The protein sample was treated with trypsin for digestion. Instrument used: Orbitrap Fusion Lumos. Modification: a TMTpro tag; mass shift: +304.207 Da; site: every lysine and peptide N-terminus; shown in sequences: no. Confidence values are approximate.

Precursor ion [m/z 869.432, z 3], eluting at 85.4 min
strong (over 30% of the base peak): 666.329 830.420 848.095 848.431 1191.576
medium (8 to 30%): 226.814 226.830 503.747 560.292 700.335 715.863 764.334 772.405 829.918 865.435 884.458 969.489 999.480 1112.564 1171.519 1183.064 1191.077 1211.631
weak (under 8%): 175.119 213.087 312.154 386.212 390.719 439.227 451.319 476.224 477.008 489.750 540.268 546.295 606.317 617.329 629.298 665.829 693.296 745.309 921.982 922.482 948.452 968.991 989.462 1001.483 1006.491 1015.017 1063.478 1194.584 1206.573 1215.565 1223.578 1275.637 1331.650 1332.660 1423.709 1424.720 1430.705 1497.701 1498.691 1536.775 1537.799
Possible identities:
1. WDRDELPDVIDALANEM[Oxidation]QR (0.99)
PTMs: oxidation on M17
Chemical formula: C105[13C]7H177N29[15N]2O38S
Residues whose order the peaks leave open: W1-D2, R3-D4, P7-D8, N15-Q18
Ion assignments: y1 = 175.119 | int. PDV = 312.154 | y3-CH4SO = 386.212 | b4++ = 439.227 | b5++ = 503.747 | int. PDVID = 540.268 | b6++ = 560.292 | b2 = 606.317 | y5-CH4SO = 629.298 | b8++ = 666.329 | y5 = 693.296 | y6-CH4SO = 700.335 | b9++ = 715.863 | y6 = 764.334 | b10++ = 772.405 | b11++ = 829.918 | b11++ isotope = 830.420 | p-CH4SO+++ = 848.095 | b12++ = 865.435 | y8-CH4SO = 884.458 | b13++ = 921.982 | y8 = 948.452 | b5-NH3 = 989.462 | y9-CH4SO = 999.480 | b5 = 1006.491 | y9 = 1063.478 | y10-CH4SO = 1112.564 | y11-CH4SO = 1211.631 | y11 = 1275.637 | b8 = 1331.650 | y13-CH4SO = 1423.709 | y13-CH4SO isotope = 1424.720